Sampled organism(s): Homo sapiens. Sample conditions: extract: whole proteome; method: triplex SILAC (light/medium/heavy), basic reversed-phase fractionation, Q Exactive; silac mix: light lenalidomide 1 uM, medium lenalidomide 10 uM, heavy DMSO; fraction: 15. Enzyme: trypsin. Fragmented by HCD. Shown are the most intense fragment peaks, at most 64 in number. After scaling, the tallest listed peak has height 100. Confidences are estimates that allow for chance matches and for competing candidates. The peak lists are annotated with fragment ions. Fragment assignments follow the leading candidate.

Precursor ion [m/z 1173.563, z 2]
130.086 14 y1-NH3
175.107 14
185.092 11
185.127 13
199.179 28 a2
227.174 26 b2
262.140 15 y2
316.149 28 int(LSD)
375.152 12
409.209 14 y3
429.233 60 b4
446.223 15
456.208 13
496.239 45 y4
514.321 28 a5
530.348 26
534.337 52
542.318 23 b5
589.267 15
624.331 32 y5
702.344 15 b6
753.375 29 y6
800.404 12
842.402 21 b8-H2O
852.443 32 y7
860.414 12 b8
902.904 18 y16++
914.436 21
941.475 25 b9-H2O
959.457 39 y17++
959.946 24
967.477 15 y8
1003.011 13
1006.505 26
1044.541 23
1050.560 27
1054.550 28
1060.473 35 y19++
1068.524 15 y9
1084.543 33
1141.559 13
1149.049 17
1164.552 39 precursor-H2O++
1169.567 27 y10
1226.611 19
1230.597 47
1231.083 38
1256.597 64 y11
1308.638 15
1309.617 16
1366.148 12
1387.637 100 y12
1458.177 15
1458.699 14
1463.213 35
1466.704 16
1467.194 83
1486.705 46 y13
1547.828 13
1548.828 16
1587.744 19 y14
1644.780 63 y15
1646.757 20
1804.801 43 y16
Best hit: LLSDLC[Carbamidomethyl]GTVMSTTDVEKSFDK, probability 99%
Calculated mass: 2345.1131 Da
Intensity explained: 56%
Taxon: Homo sapiens
Residues the ladder does not order: S3-D4, D20-K21